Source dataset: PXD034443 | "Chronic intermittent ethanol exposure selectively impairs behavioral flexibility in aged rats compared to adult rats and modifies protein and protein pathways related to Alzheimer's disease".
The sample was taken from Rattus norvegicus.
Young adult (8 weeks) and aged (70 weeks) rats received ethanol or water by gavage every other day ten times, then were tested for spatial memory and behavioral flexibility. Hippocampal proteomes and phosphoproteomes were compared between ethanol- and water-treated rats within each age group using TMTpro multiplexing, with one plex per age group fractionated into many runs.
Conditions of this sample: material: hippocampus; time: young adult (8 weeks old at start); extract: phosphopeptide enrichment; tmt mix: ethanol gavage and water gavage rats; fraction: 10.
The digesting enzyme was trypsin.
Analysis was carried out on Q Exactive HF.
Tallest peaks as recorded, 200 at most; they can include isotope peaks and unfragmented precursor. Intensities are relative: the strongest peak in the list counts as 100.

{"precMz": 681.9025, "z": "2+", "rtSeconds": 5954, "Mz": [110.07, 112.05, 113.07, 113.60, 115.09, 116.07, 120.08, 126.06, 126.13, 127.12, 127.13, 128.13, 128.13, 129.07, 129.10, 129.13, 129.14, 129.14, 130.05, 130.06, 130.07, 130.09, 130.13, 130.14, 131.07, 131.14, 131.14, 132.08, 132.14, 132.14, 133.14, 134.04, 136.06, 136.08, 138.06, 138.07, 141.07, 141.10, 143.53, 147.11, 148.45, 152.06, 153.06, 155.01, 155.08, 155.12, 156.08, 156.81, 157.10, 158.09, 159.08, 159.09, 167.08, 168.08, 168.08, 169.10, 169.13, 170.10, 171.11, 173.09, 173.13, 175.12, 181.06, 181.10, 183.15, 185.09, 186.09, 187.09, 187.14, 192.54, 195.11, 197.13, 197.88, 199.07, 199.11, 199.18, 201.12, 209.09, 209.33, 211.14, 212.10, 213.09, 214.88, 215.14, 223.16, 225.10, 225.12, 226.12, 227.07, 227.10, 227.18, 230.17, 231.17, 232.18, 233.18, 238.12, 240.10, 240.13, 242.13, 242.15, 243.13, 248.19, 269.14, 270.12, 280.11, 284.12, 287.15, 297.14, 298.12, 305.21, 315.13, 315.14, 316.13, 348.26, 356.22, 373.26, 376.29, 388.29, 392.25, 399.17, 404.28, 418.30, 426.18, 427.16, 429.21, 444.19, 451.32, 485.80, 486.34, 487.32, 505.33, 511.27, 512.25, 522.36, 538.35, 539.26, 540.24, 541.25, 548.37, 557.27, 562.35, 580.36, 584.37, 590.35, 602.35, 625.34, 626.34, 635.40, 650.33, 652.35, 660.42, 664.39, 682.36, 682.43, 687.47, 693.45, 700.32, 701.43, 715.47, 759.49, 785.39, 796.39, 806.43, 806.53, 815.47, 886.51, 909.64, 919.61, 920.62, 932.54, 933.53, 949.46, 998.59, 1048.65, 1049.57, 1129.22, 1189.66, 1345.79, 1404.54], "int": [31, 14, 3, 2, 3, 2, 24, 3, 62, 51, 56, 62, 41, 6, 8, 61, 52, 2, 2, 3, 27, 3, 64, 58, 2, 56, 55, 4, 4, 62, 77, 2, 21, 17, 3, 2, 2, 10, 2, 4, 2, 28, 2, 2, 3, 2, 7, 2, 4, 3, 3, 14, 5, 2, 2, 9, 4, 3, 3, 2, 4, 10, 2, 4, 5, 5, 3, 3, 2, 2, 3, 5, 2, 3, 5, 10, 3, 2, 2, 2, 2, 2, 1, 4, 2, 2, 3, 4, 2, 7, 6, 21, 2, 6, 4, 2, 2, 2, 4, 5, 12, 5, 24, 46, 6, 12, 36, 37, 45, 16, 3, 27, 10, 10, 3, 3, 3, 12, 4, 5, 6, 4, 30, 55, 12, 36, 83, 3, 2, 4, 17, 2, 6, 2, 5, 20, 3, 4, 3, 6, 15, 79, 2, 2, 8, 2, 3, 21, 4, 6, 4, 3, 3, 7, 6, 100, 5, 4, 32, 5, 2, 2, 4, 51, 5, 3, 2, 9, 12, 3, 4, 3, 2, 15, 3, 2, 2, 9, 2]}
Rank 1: QWELLLEK[+304.2071]
Probability correct: 0.99
Next best: none close
Molecular formula: C58[13C]7H104N12[15N]2O17; Error: +1.8 ppm; Intensity explained: 66%; Bonds covered: 6 of 7; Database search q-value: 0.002
Peak annotations: y1 at 451.32, y2 at 580.36, y3 at 693.45, y4 at 806.53, y5 at 919.61, y6 at 1048.65, b2 at 315.14, b3 at 444.19, b4 at 557.27, y2-18 at 562.35, b2-18 at 297.14, b2-17 at 298.12, b3-18 at 426.18, b3-17 at 427.16, b4-18 at 539.26, b4-17 at 540.24, b5-18 at 652.35, a2 at 287.15, internal LL-28 at 199.18, internal EL-28 at 215.14, internal EL-18 at 225.12, internal LL at 227.18, internal EL at 243.13, internal WE at 316.13, internal ELL at 356.22, internal WEL at 429.21, imm. W at 159.09, tag ion at 305.21, reporter ion at 126.13, reporter ion at 127.12, reporter ion at 127.13, reporter ion at 128.13, reporter ion at 128.13, reporter ion at 129.13, reporter ion at 129.14, reporter ion at 129.14, reporter ion at 130.13, reporter ion at 130.14, reporter ion at 131.14, reporter ion at 131.14, reporter ion at 132.14, reporter ion at 132.14, reporter ion at 133.14